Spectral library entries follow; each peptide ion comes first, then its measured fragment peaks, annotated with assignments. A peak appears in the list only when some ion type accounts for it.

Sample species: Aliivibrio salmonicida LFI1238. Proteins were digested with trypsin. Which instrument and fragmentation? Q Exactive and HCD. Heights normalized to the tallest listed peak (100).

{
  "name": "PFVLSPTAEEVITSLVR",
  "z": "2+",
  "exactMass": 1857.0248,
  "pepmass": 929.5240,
  "mass": [175.1191, 201.1235, 217.1336, 219.1492, 245.1285, 247.1438, 300.1918, 316.2022, 344.1970, 429.2855, 457.2813, 474.3043, 516.3185, 526.3026, 544.3131, 575.3516, 657.8658, 688.4345, 787.5018, 916.5485, 1045.5892, 1116.6266, 1217.6741, 1296.7170, 1314.7269, 1401.7612, 1514.8436, 1613.9154],
  "h": [10, 7, 48, 4, 100, 3, 3, 4, 67, 8, 7, 4, 4, 4, 8, 5, 4, 5, 6, 7, 9, 6, 7, 4, 78, 39, 18, 9],
  "ion": ["y1", "int. LS", "a2", "int. FV-CO", "b2", "int. FV", "int. VLS", "a3", "b3", "a4", "b4", "y4", "a5", "b5-H2O", "b5", "y5", "y12++", "y6", "y7", "y8", "y9", "y10", "y11", "y12-H2O", "y12", "y13", "y14", "y15"]
}
Probability correct: 99%

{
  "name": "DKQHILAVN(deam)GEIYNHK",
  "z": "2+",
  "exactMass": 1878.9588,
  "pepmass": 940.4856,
  "mass": [147.1126, 223.1550, 226.1183, 244.1288, 251.1500, 252.1088, 266.1246, 266.1608, 284.1712, 354.1768, 372.1877, 379.2088, 398.2138, 481.2518, 509.2468, 561.2776, 594.3354, 622.3303, 674.3589, 735.4136, 860.4255, 905.5187, 931.4750, 975.4510, 1020.5491, 1074.5205, 1145.5555, 1241.6187, 1258.6407, 1371.7297],
  "h": [26, 37, 23, 20, 41, 23, 29, 31, 53, 37, 31, 21, 28, 31, 60, 39, 49, 68, 18, 36, 65, 46, 24, 65, 27, 34, 45, 22, 100, 28],
  "ion": ["y1", "int. HI-CO", "b2-H2O", "b2", "int. HI", "int. NH", "int. QH", "y2-H2O", "y2", "b3-H2O", "b3", "int. QHI", "y3", "a4", "b4", "y4", "a5", "b5", "y5", "b6", "y7", "b8", "precursor-H2O++", "y8", "b9", "y9", "y10", "y11-NH3", "y11", "y12"]
}
Probability correct: 99%